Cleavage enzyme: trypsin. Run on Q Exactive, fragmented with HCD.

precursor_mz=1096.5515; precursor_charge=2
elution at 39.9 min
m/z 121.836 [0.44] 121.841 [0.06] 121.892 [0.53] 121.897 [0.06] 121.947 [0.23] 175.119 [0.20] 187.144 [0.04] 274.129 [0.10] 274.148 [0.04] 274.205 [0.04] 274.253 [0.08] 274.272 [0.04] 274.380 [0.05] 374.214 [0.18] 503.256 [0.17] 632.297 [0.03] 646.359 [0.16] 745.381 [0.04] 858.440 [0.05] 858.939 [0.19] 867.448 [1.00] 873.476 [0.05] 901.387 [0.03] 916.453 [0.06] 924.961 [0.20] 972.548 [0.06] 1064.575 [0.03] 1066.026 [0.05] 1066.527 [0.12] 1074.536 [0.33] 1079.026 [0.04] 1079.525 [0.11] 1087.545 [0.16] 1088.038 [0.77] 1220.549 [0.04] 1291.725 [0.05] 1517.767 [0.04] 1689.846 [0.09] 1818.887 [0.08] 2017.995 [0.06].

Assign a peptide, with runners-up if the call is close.
1) TLEDQANEYRVKLEEAQR: confident, 99%

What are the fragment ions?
[(175.119, "y1"), (187.144, "a2"), (374.214, "y3"), (503.256, "y4"), (632.297, "y5"), (646.359, "y10++"), (745.381, "y6"), (858.440, "y14-H2O++"), (858.939, "y14-NH3++"), (867.448, "y14++"), (873.476, "y7"), (901.387, "b8"), (916.453, "y15-NH3++"), (924.961, "y15++"), (972.548, "y8"), (1087.545, "prec-H2O++"), (1088.038, "prec-NH3++"), (1220.549, "b10"), (1517.767, "y12-NH3"), (1689.846, "b14"), (1818.887, "b15"), (2017.995, "b17")]

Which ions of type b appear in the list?
b8, b10, b14, b15 and b17.

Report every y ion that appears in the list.
y1, y3, y4, y5, y6, y7, y8, y10, y14 and y15.

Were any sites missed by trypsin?
Number missed: 2, directly after R10 and K12.

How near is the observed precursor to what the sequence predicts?
Theoretical m/z 1096.5507; mass error +0.7 ppm.